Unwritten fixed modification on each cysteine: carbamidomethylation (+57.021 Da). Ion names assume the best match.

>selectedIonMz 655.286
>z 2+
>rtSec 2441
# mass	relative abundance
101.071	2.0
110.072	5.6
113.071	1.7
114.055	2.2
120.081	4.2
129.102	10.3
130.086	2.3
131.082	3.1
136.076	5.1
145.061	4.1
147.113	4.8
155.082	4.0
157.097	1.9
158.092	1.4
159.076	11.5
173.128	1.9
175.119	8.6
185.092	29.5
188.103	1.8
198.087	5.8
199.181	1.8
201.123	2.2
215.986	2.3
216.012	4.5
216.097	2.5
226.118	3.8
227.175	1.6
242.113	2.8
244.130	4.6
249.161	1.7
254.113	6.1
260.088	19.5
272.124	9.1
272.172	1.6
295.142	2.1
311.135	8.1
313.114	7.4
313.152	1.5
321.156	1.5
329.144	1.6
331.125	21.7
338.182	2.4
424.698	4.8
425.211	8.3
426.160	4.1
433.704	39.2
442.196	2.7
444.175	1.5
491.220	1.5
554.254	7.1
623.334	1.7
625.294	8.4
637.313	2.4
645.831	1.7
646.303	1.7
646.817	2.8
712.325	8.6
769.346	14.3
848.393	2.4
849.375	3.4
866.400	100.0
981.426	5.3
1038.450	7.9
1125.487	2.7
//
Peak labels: 175.119 y1 +R, 338.182 y2 +Y, 425.211 y3 +S, 554.254 y4 +E, 625.294 y5 +A, 712.325 y6 +S, 769.346 y7 +G, 866.400 y8 +P, 433.704 y8^2+, 981.426 y9 +D, 491.220 y9^2+, 1038.450 y10 +G, 1125.487 y11 +S, 114.055 b1 +(ac)-A, 185.092 b2 +A, 272.124 b3 +S, 329.144 b4 +G, 444.175 b5 +D, 158.092 y1-NH3, 321.156 y2-NH3, 848.393 y8-H2O, 849.375 y8-NH3, 424.698 y8-H2O^2+, 254.113 b3-H2O, 311.135 b4-H2O, 426.160 b5-H2O, 157.097 a2, 244.130 a3, 131.082 int AS-CO, 145.061 int SG, 155.082 int PG, 159.076 int AS, 198.087 int ASG-H2O, 216.097 int ASG, 242.113 int PGS, 260.088 int SGD, 313.152 int PGSA, 331.125 int ASGD, 442.196 int PGSAE, 136.076 immonium Y
Assignment: (ac)-AASGDPGSAESYR
Confidence: almost certain
Other candidates: none
Molecular formula: C53H80N16O23
Bonds covered: 12 of 12
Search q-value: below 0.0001
Residues whose order the peaks leave open: none

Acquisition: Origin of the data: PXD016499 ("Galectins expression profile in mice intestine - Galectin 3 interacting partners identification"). The specimen is from Mus musculus. Recorded for this sample: strain: C57BL/6; material: jejunum enterocytes. Digestion protease: trypsin. MS2 fragmentation method: HCD.